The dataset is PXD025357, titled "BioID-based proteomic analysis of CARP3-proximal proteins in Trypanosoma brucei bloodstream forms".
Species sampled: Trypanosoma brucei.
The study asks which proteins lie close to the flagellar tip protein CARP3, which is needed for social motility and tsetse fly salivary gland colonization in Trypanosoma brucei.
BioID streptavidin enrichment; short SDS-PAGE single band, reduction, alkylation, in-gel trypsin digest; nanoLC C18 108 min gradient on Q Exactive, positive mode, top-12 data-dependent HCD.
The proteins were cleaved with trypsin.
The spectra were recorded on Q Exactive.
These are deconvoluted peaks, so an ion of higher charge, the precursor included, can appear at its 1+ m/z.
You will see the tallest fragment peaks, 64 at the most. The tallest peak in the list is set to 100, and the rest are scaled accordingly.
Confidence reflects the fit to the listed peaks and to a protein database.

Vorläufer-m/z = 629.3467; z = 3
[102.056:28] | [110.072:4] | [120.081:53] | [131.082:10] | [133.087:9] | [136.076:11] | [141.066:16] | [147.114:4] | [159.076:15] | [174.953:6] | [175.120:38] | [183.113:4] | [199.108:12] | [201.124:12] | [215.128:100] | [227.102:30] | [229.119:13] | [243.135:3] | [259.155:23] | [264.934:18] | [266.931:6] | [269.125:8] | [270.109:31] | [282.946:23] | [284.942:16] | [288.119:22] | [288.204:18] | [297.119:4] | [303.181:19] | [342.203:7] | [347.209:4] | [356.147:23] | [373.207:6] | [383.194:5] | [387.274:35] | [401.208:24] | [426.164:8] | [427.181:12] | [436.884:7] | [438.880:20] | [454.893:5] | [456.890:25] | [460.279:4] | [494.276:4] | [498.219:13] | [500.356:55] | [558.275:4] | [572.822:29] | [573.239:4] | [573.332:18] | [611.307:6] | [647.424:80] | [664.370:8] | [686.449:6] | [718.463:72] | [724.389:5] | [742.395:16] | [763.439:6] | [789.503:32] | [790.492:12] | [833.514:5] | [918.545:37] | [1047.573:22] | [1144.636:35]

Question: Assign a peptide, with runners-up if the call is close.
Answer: ASEILDLPEEAAFLVLR
Certainty: firm
Other candidates: none found

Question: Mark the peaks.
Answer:
- 102.056: imm(E)
- 120.081: imm(F)
- 131.082: a2+
- 141.066: b2-H2O+
- 159.076: b2+
- 175.120: y1+
- 199.108: PE-CO internal
- 201.124: LD-CO internal
- 227.102: PE internal
- 229.119: LD internal
- 243.135: EI internal
- 270.109: b3-H2O+
- 288.119: b3+
- 288.204: y2+
- 342.203: ILD internal
- 356.147: PEE internal
- 373.207: a4+
- 383.194: b4-H2O+
- 387.274: y3+
- 401.208: b4+
- 427.181: PEEA internal
- 498.219: PEEAA internal
- 500.356: y4+
- 572.822: y10++
- 611.307: b6-H2O+
- 647.424: y5+
- 718.463: y6+
- 724.389: b7-H2O+
- 742.395: b7+
- 789.503: y7+
- 918.545: y8+
- 1047.573: y9+
- 1144.636: y10+

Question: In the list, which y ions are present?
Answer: y1, y2, y3, y4, y5, y6, y7, y8, y9 and y10.